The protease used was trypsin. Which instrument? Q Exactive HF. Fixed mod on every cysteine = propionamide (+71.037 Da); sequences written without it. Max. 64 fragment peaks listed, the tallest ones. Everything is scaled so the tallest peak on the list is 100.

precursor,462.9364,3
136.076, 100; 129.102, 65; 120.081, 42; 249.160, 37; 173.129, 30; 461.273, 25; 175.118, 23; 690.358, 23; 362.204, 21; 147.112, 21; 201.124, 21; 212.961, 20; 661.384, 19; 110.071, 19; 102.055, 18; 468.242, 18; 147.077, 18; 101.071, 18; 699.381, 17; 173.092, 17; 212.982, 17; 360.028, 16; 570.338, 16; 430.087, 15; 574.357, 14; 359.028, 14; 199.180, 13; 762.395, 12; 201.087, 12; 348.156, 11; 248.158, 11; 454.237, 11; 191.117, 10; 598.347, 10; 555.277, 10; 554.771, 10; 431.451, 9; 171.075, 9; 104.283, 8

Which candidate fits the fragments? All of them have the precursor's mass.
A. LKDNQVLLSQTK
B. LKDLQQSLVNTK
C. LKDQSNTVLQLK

Answer: B

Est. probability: 99%
Marked peaks: 101.071 = imm. Q; 129.102 = y1-H2O; 147.112 = y1; 173.092 = y3-NH3^2; 248.158 = y2; 362.204 = y3; 461.273 = y4; 574.357 = y5; 598.347 = b5; 661.384 = y6